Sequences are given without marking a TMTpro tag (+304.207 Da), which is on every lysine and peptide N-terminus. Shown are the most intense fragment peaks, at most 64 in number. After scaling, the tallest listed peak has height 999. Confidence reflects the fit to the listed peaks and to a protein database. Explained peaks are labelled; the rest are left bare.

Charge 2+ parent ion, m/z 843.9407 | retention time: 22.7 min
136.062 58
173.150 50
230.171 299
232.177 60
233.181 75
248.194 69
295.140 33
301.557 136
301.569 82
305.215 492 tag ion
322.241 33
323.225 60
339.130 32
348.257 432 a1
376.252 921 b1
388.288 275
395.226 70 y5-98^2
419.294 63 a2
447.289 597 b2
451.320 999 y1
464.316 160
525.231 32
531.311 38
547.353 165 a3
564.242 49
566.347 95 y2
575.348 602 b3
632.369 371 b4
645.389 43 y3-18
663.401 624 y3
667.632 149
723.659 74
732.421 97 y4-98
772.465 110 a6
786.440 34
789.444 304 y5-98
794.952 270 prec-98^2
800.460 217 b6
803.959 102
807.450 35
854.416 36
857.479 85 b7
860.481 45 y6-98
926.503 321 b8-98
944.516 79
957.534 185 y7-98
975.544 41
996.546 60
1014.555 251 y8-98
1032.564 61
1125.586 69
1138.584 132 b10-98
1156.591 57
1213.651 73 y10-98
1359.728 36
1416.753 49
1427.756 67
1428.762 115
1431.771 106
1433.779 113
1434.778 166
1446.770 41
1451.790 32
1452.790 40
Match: AAQGPAGS[Phospho]PDK 0.99
PTMs: phosphorylation on S8
Mass error: +2.0 ppm
Matched intensity: 71%
Bonds covered: 9 of 10
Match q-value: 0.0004
Protein match: SRC kinase signaling inhibitor 1 (Srcin1, Q9QWI6)
Residues: 1178-1188
Taxon: Mus musculus
Stretches of unproven order: P5-A6

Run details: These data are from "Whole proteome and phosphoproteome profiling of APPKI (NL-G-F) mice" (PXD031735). Taxonomy: Mus musculus. Brain proteome and phosphoproteome of APP knock-in (NL-G-F) mice were profiled with TMT labelling and compared with wild type controls to understand molecular changes in amyloid pathology. Experimental condition: material: brain. Enzymatic digestion was performed using trypsin. Run on Q Exactive HF, fragmented with HCD.